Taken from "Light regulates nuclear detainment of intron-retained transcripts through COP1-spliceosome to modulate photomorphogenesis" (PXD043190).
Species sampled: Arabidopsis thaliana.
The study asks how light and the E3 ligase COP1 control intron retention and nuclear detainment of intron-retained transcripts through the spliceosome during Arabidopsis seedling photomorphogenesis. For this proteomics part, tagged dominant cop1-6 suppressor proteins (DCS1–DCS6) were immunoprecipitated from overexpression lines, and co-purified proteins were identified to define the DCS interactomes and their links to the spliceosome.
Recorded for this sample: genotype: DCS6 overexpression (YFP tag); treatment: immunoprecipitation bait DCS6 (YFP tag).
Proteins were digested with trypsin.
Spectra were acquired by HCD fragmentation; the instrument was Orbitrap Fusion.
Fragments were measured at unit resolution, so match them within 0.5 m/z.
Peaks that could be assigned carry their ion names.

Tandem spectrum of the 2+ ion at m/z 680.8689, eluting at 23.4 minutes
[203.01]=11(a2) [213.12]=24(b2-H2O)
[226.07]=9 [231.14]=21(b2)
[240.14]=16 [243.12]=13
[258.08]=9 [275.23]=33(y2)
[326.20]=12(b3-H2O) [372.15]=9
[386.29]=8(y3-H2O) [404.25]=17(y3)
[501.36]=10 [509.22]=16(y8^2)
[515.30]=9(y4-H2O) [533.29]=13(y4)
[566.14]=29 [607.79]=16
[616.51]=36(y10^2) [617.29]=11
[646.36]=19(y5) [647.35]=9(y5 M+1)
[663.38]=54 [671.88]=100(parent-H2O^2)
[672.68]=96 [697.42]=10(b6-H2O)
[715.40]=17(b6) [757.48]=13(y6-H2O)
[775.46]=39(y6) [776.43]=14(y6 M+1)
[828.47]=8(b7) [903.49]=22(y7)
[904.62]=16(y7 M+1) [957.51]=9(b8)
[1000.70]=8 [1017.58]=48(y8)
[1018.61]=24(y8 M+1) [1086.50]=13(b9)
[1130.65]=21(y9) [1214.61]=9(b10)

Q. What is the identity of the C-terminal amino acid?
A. Lysine (K)

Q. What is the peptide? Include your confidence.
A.
1) ETINKEIEEKK | 99%